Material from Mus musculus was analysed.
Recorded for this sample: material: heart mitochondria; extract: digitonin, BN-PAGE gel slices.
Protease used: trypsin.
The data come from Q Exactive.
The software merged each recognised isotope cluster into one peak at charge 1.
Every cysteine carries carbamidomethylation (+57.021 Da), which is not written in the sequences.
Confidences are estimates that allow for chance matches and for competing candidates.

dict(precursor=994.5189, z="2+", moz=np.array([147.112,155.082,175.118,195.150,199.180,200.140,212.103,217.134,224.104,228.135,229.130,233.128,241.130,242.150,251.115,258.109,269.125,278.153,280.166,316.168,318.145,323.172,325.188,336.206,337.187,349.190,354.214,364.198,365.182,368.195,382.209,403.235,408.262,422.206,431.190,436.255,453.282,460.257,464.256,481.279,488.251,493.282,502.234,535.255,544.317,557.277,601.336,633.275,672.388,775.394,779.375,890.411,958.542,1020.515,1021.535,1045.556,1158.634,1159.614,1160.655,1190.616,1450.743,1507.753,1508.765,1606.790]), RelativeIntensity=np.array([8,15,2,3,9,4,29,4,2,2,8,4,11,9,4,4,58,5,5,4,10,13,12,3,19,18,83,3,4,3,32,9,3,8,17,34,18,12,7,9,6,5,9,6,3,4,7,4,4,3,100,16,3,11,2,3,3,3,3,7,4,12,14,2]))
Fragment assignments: [(779.375, "y7"), (354.214, "a4"), (269.125, "b3"), (382.209, "b4"), (212.103, "int. PN"), (453.282, "a5"), (349.190, "y3"), (431.190, "int. PFAD"), (890.411, "y8-NH3"), (155.082, "b2"), (1508.765, "y14 isotope"), (325.188, "int. PNI"), (1507.753, "y14"), (241.130, "a3"), (1020.515, "y9"), (318.145, "int. GPY"), (481.279, "b5"), (242.150, "int. LQ"), (147.112, "y1"), (1190.616, "y11"), (464.256, "b5-NH3"), (535.255, "y5"), (278.153, "y2"), (1450.743, "y13"), (200.140, "int. NI-CO"), (365.182, "b4-NH3"), (251.115, "b3-H2O"), (633.275, "int. PFADAM"), (258.109, "int. ADA"), (316.168, "int. PFA"), (364.198, "b4-H2O"), (544.317, "int. PYGIL"), (228.135, "int. NI")]
Putative peptide: GPNIVGPYGILQPFADAMK (confidence 99%)
Theoretical neutral mass: 1987.0237 Da
Intensity explained: 73%
Cleavages seen: 12 of 18
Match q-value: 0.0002
Precursor neutral mass: 1987.023 Da
Stretches of unproven order: G1-P2, P7-Y8, G9-I10, L11-Q12, P13-F14, A15-D16